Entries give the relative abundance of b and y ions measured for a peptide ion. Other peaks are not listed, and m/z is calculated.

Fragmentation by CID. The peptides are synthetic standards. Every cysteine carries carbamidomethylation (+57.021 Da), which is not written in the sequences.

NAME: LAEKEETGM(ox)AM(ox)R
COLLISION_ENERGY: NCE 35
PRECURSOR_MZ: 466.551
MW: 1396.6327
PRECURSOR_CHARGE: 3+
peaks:
#1 607.2630[1000] <y10++>
#2 642.7816[481] <y11++>
#3 393.1915[121] <y3>
#4 185.1284[120] <b2>
#5 542.7417[94] <y9++>
#6 597.2484[60] <y5>
#7 540.2269[53] <y4>
#8 349.6516[48] <y6++>
#9 299.1278[45] <y5++>
#10 503.2315[41] <b9++>
#11 401.2031[37] <b7++>
#12 429.7138[31] <b8++>
#13 270.6171[30] <y4++>
#14 700.3512[30] <b6>
#15 801.3989[29] <b7>
#16 322.1544[22] <y2>
#17 858.4203[19] <b8>
#18 698.2960[14] <y6>
#19 314.1711[14] <b3>
#20 538.7501[12] <b10++>
#21 350.6792[11] <b6++>
#22 612.2678[10] <b11++>
#23 175.1190[8] <y1>
#24 571.3086[7] <b5>
#25 956.3812[6] <y8>
#26 197.0994[4] <y3++>
#27 442.2660[4] <b4>
#28 827.3386[3] <y7>
#29 414.1729[3] <y7++>
#30 286.1579[3] <b5++>
#31 478.6942[2] <y8++>
#32 1005.4557[1] <b9>
#33 221.6366[1] <b4++>
#34 161.5808[1] <y2++>
#35 1076.4928[1] <b10>

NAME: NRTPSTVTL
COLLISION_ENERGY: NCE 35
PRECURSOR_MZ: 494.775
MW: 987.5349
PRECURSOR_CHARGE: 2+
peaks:
#1 429.2274[1000] <b8++>
#2 756.3999[817] <b7>
#3 233.1496[492] <y2>
#4 857.4476[121] <b8>
#5 657.3315[101] <b6>
#6 372.1990[94] <b3>
#7 617.3505[79] <y6>
#8 718.3981[49] <y7>
#9 271.1513[45] <b2>
#10 556.2838[36] <b5>
#11 332.2180[32] <y3>
#12 433.2657[15] <y4>
#13 437.7533[8] <y8++>
#14 329.1694[4] <b6++>
#15 469.2518[4] <b4>
#16 520.2977[3] <y5>
#17 874.4993[1] <y8>
#18 132.1019[1] <y1>

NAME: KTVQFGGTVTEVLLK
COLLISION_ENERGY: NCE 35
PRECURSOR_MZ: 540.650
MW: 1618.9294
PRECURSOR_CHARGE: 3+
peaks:
#1 702.4396[1000] <y6>
#2 459.7558[350] <b9++>
#3 737.4192[314] <b14++>
#4 680.8772[214] <b13++>
#5 601.3920[198] <y5>
#6 510.2797[132] <b10++>
#7 351.7234[131] <y6++>
#8 401.2577[129] <y7++>
#9 801.5081[119] <y7>
#10 819.4359[115] <b8>
#11 410.2216[103] <b8++>
#12 472.3493[101] <y4>
#13 260.1969[84] <y2>
#14 451.7815[83] <y8++>
#15 457.2769[80] <b4>
#16 329.2183[76] <b3>
#17 574.8010[58] <b11++>
#18 604.3453[49] <b5>
#19 918.5043[49] <b9>
#20 624.3351[49] <b12++>
#21 373.2809[48] <y3>
#22 718.3882[45] <b7>
#23 661.3668[44] <b6>
#24 582.3372[34] <y11++>
#25 695.9006[31] <y13++>
#26 331.1870[29] <b6++>
#27 480.2922[28] <y9++>
#28 508.8029[22] <y10++>
#29 646.3665[15] <y12++>
#30 746.4245[14] <y14++>
#31 902.5557[13] <y8>
#32 359.6978[12] <b7++>
#33 229.1421[12] <b4++>
#34 230.1499[11] <b2>
#35 187.1441[10] <y3++>
#36 959.5771[10] <y9>
#37 301.1996[10] <y5++>
#38 302.6763[9] <b5++>
#39 1016.5986[3] <y10>
#40 1019.5520[2] <b10>
#41 165.1128[1] <b3++>
#42 1163.6670[1] <y11>
#43 1360.7471[1] <b13>

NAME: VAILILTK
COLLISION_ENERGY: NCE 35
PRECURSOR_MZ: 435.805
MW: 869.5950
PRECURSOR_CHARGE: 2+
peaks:
#1 700.4968[1000] <y6>
#2 587.4127[331] <y5>
#3 171.1128[256] <b2>
#4 474.3286[146] <y4>
#5 350.7520[143] <y6++>
#6 284.1969[113] <b3>
#7 771.5339[111] <y7>
#8 397.2809[75] <b4>
#9 361.2445[58] <y3>
#10 248.1605[53] <y2>
#11 510.3650[52] <b5>
#12 623.4490[45] <b6>
#13 724.4968[17] <b7>
#14 147.1128[8] <y1>
#15 386.2706[7] <y7++>
#16 294.2100[1] <y5++>

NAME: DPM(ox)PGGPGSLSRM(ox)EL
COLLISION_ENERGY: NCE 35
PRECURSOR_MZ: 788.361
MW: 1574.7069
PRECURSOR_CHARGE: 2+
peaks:
#1 1216.5990[1000] <y12>
#2 608.8032[492] <y12++>
#3 722.8134[420] <b14++>
#4 682.3209[411] <y13++>
#5 730.8472[366] <y14++>
#6 1005.5034[260] <y9>
#7 651.3130[185] <y5>
#8 1062.5248[139] <y10>
#9 360.1224[110] <b3>
#10 764.3971[98] <y6>
#11 658.2921[87] <b13++>
#12 571.2181[79] <b6>
#13 851.4291[65] <y7>
#14 925.4084[65] <b10>
#15 1119.5463[63] <y11>
#16 564.2810[62] <y4>
#17 1168.5415[46] <b12>
#18 725.2923[46] <b8>
#19 514.1966[41] <b5>
#20 560.2768[38] <y11++>
#21 908.4506[36] <y8>
#22 1012.4404[32] <b11>
#23 408.1799[31] <y3>
#24 812.3243[31] <b9>
#25 584.7744[28] <b12++>
#26 503.2553[23] <y9++>
#27 1363.6344[19] <y13>
#28 457.1751[17] <b4>
#29 668.2708[15] <b7>
#30 426.2182[13] <y7++>
#31 261.1445[13] <y2>
#32 1315.5769[9] <b13>
#33 1444.6195[1] <b14>
#34 213.0870[1] <b2>

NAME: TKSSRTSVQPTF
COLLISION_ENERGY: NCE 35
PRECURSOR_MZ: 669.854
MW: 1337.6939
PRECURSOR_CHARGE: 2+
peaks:
#1 975.5218[1000] <b9>
#2 587.3148[474] <b11++>
#3 364.1867[460] <y3>
#4 847.4632[246] <b8>
#5 661.3628[215] <b6>
#6 1109.5586[161] <y10>
#7 536.7909[93] <b10++>
#8 267.1339[83] <y2>
#9 492.2453[82] <y4>
#10 488.2645[69] <b9++>
#11 230.1499[36] <b2>
#12 560.3151[36] <b5>
#13 1022.5266[29] <y9>
#14 619.3304[21] <y11++>
#15 748.3948[13] <b7>
#16 555.2829[10] <y10++>
#17 779.3934[10] <y7>
#18 591.3137[10] <y5>
#19 1173.6222[9] <b11>
#20 317.1819[8] <b3>
#21 935.4945[8] <y8>
#22 468.2509[4] <y8++>
#23 424.2352[3] <b8++>
#24 374.7010[3] <b7++>
#25 404.2140[2] <b4>
#26 1237.6536[2] <y11>
#27 1072.5746[1] <b10>

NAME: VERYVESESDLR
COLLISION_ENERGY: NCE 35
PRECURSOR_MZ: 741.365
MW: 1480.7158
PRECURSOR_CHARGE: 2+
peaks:
#1 1194.5273[1000] <b10>
#2 288.2030[610] <y2>
#3 627.3097[165] <y10++>
#4 706.3366[110] <y6>
#5 776.3937[102] <b6>
#6 992.4683[87] <b8>
#7 1097.5110[78] <y9>
#8 490.2620[48] <y4>
#9 835.3792[37] <y7>
#10 385.2194[36] <b3>
#11 934.4476[28] <y8>
#12 1307.6113[28] <b11>
#13 647.3511[21] <b5>
#14 863.4258[19] <b7>
#15 691.8309[17] <y11++>
#16 619.3046[16] <y5>
#17 548.2827[16] <b4>
#18 1079.5004[12] <b9>
#19 229.1183[8] <b2>
#20 597.7673[8] <b10++>
#21 549.2591[4] <y9++>
#22 654.3093[4] <b11++>
#23 403.2299[4] <y3>
#24 432.2165[2] <b7++>
#25 540.2538[1] <b9++>
#26 388.7005[1] <b6++>
#27 1253.6121[1] <y10>

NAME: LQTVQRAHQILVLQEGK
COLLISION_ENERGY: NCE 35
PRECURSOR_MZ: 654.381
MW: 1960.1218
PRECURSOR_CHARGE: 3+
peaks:
#1 860.4968[1000] <y15++>
#2 644.8779[559] <b11++>
#3 531.7938[272] <b9++>
#4 574.3195[252] <y5>
#5 879.5047[244] <b15++>
#6 899.5560[235] <y8>
#7 786.4720[233] <y7>
#8 588.3358[215] <b10++>
#9 673.3879[153] <y6>
#10 694.4120[153] <b12++>
#11 934.5217[108] <b8>
#12 467.7645[98] <b8++>
#13 760.4388[89] <y13++>
#14 582.8404[88] <y10++>
#15 908.0154[74] <b16++>
#16 814.9834[73] <b14++>
#17 1027.6146[70] <y9>
#18 750.9541[66] <b13++>
#19 242.1499[66] <b2>
#20 696.4095[64] <y12++>
#21 618.3589[55] <y11++>
#22 797.4628[54] <b7>
#23 333.1768[38] <y3>
#24 924.5261[38] <y16++>
#25 204.1343[37] <y2>
#26 514.3110[35] <y9++>
#27 343.1976[34] <b3>
#28 461.2354[34] <y4>
#29 442.2660[33] <b4>
#30 726.4257[33] <b6>
#31 399.2350[26] <b7++>
#32 570.3246[22] <b5>
#33 450.2816[20] <y8++>
#34 337.1976[14] <y6++>
#35 1062.5803[6] <b9>
#36 1387.8169[6] <b12>
#37 1164.6736[5] <y10>
#38 231.1214[4] <y4++>
#39 1175.6643[3] <b10>
#40 1500.9009[1] <b13>

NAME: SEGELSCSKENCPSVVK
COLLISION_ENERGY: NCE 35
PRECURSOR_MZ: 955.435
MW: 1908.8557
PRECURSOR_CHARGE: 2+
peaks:
#1 847.3978[1000] <y15++>
#2 754.3658[501] <y13++>
#3 1394.6403[488] <y12>
#4 932.4506[438] <y8>
#5 1147.5776[365] <y10>
#6 1307.6083[323] <y11>
#7 803.4080[313] <y7>
#8 529.3344[307] <y5>
#9 1381.5359[249] <b12>
#10 697.8238[244] <y12++>
#11 1060.5455[201] <y9>
#12 689.3651[187] <y6>
#13 1221.5052[183] <b11>
#14 1107.4623[172] <b10>
#15 1664.6891[137] <b15>
#16 818.8871[119] <y14++>
#17 882.3824[89] <b16++>
#18 832.8481[81] <b15++>
#19 978.4197[77] <b9>
#20 403.1460[71] <b4>
#21 1507.7244[70] <y13>
#22 654.3077[67] <y11++>
#23 516.2300[66] <b5>
#24 1763.7574[57] <b16>
#25 850.3247[56] <b8>
#26 911.9191[53] <y16++>
#27 763.2927[49] <b7>
#28 603.2620[41] <b6>
#29 691.2715[38] <b12++>
#30 432.2816[35] <y4>
#31 783.3140[35] <b14++>
#32 345.2496[30] <y3>
#33 1565.6206[27] <b14>
#34 739.7980[25] <b13++>
#35 530.7764[17] <y9++>
#36 574.2924[17] <y10++>
#37 1478.5886[11] <b13>
#38 1693.7883[11] <y15>
#39 611.2562[9] <b11++>
#40 1636.7670[7] <y14>
#41 554.2348[3] <b10++>

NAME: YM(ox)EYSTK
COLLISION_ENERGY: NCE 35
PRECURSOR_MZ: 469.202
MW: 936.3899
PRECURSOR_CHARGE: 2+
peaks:
#1 627.2985[1000] <y5>
#2 774.3339[208] <y6>
#3 440.1486[205] <b3>
#4 311.1060[184] <b2>
#5 335.1925[164] <y3>
#6 498.2558[134] <y4>
#7 387.6706[131] <y6++>
#8 249.6316[77] <y4++>
#9 147.1128[72] <y1>
#10 791.2916[46] <b6>
#11 248.1605[43] <y2>
#12 314.1529[27] <y5++>
#13 690.2440[21] <b5>